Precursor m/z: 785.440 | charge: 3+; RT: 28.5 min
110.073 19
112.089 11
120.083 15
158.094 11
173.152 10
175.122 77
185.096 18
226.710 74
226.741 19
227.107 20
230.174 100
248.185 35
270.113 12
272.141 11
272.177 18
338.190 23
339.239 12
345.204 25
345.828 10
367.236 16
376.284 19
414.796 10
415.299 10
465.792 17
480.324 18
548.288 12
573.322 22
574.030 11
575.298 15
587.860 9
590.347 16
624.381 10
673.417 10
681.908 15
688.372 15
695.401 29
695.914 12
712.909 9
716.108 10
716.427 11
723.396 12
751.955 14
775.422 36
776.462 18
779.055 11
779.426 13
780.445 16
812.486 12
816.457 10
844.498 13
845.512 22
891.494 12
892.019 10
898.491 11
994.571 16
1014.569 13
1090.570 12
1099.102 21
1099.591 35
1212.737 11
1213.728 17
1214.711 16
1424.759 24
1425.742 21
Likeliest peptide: (+229.16)-DVEK(+229.16)PFTNLEYTGINR
Confidence: secure
Elemental formula: C100[13C]8H170N24[15N]2O32
Calculated monoisotopic mass: 2353.2684 Da
Explained intensity: 38%
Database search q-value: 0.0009
Peak identities:
- 112.089: immonium R-NH3
- 120.083: immonium F
- 158.094: y1-NH3+
- 175.122: y1+
- 230.174: cleaved tag
- 272.141: y2-NH3+
- 345.204: b1+
- 465.792: b4++
- 573.322: b3+
- 587.860: b6++
- 695.401: b8++
- 695.914: b8++ isotope
- 723.396: y6+
- 751.955: b9++
- 779.426: precursor-H2O+++
- 816.457: b10++
- 891.494: y13++
- 1090.570: b15++
- 1424.759: y12+
- 1425.742: y12+ isotope

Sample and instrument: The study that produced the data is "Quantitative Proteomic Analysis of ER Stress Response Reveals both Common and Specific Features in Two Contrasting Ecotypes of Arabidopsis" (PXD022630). In terms of species, the sample is from Arabidopsis thaliana. The sample: material: whole seedlings. Digest: trypsin. MS2 spectra: HCD, acquired on Q Exactive.